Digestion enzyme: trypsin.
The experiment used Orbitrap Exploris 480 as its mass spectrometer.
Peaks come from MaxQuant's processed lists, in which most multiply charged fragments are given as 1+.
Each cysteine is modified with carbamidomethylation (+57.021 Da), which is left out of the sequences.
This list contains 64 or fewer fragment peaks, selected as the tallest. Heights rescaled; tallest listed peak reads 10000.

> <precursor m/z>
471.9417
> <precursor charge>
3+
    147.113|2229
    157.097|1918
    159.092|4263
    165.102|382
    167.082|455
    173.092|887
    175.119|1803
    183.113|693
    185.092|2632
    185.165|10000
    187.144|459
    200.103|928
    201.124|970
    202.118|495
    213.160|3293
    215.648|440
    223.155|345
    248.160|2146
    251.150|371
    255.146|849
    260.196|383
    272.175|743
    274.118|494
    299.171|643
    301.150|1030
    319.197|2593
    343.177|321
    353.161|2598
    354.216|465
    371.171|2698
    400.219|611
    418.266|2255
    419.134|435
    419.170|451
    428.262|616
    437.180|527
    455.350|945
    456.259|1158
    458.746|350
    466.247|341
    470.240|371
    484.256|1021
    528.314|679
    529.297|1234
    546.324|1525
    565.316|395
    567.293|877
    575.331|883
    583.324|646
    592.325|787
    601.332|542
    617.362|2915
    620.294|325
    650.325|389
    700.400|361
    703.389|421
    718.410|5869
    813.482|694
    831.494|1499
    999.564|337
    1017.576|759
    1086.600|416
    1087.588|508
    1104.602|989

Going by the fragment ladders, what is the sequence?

The 3+ precursor ion, m/z 471.9417, has neutral mass 1412.803 Da.

y ions read from the C-terminal end; the starting point is water plus a proton (19.018):
y1 147.113: +128.095 = K
y2 248.160: +101.047 = T
y3 319.197: +71.037 = A
y4 418.266: +99.069 = V
y5 546.324: +128.058 = Q
y6 617.362: +71.038 = A
y7 718.410: +101.048 = T
y8 831.494: +113.084 = L/I
y9 1017.576: +186.082 = W
y10 1104.602: +87.026 = S
Spacing between the final y ion and MH+: 309.21 = an unresolved gap

Beginning at a proton (1.007), read the b ions from the N-terminus:
b2 213.160: +212.153 = a gap that fits L/I + V (order open)
b(n) 583.324: +370.164 = an unresolved gap

From b 213.160, y 1104.602 and the neutral mass: 97.06 = P

Putting the steps together: [212.153 Da]PSWLTAQVATK. This is not a full sequence. Each L may be isoleucine.

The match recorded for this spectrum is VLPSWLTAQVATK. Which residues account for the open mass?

The gap of 212.153 is VL, calculated 212.152.
Whole peptide: calculated 1412.803 Da, measured 1412.803.

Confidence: very strong
Fragment assignments:
m/z 147.113: y(1)
m/z 248.160: y(2)
m/z 319.197: y(3)
m/z 418.266: y(4)
m/z 546.324: y(5)
m/z 617.362: y(6)
m/z 718.410: y(7)
m/z 831.494: y(8)
m/z 1017.576: y(9)
m/z 1104.602: y(10)
m/z 601.332: y(11)^2+
m/z 213.160: b(2)
m/z 583.324: b(5)
m/z 201.124: y(4)-NH3^2+
m/z 528.314: y(5)-H2O
m/z 529.297: y(5)-NH3
m/z 700.400: y(7)-H2O
m/z 813.482: y(8)-H2O
m/z 999.564: y(9)-H2O
m/z 1086.600: y(10)-H2O
m/z 1087.588: y(10)-NH3
m/z 592.325: y(11)-H2O^2+
m/z 565.316: b(5)-H2O
m/z 185.165: a(2)
m/z 157.097: int PS-CO
m/z 167.082: int PS-H2O
m/z 173.092: int TA
m/z 185.092: int PS
m/z 200.103: int AQ
m/z 274.118: int SW
m/z 299.171: int AQV
m/z 301.150: int TAQ
m/z 353.161: int PSW-H2O
m/z 371.171: int PSW
m/z 400.219: int TAQV
m/z 484.256: int LPSW
m/z 159.092: imm W